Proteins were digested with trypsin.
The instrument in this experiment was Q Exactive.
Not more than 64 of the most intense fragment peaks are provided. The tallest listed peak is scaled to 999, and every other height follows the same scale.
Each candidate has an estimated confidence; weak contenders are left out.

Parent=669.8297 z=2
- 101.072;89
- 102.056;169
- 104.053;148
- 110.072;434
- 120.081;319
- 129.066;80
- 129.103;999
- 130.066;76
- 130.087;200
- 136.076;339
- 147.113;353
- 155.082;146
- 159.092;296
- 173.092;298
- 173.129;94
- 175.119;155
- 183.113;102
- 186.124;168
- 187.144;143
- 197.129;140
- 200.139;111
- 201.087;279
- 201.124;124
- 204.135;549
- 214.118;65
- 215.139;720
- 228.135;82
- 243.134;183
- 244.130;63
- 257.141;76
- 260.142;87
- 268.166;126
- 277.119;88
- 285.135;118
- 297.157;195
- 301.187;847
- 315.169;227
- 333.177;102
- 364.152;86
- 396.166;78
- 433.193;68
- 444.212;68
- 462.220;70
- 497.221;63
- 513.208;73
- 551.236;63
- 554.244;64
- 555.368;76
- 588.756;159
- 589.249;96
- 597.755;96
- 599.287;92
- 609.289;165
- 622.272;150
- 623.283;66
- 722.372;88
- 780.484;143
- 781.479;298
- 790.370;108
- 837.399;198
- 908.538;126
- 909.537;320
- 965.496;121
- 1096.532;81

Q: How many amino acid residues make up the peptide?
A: 11 residues.

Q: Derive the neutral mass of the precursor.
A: Taking the proton mass 1.00728 off the m/z and then multiplying by 2 gives 1337.645 Da.

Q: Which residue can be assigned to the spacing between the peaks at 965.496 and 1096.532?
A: The gap amounts to 131.036; the matching residue is methionine (M) at residue mass 131.040.

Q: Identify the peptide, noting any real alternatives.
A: EIMKDIFEEGK
Conf.: 0.90

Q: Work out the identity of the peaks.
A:
129.103 y1-H2O
215.139 a2
204.135 y2
147.113 y1
120.081 imm(F)
315.169 y3-H2O
130.087 y1-NH3
837.399 y7
243.134 b2
102.056 a1
186.124 y2-H2O
609.289 y5
104.053 imm(M)
965.496 y8
333.177 y3
599.287 b5-H2O
722.372 y6
1096.532 y9
462.220 y4
444.212 y4-H2O

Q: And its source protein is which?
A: 6-phosphogluconolactonase (ppm-1, Q7RYP0), residues 215 to 225.